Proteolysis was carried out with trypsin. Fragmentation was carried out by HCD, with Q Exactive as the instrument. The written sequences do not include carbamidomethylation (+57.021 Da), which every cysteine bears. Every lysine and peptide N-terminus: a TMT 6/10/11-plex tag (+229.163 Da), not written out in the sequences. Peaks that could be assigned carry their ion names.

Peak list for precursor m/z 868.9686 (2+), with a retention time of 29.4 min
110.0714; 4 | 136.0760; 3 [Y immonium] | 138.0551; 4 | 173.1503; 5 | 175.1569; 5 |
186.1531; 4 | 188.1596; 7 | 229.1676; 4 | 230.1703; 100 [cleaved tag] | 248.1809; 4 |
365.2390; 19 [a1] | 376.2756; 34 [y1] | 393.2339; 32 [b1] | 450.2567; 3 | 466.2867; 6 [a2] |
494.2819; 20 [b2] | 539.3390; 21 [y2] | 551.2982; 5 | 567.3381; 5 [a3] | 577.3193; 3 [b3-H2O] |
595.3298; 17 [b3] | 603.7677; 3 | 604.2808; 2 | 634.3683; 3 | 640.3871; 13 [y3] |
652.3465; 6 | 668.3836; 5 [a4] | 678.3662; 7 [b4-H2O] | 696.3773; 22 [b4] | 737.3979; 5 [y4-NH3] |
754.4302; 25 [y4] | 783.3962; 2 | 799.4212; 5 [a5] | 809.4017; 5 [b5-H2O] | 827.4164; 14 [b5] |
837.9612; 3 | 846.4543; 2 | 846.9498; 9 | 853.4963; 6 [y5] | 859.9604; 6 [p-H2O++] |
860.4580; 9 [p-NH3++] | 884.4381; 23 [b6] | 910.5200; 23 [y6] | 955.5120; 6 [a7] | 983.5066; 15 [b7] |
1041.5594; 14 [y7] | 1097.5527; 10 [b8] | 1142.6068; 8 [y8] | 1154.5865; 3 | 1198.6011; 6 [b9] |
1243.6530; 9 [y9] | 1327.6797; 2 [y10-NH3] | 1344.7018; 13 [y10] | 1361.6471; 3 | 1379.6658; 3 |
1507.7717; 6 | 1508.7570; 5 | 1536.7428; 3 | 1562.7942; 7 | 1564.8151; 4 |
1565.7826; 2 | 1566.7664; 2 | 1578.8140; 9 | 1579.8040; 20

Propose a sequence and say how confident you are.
{"YTTTMGVNTYK": "99%"}

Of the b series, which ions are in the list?
b1, b2, b3, b4, b5, b6, b7, b8 and b9.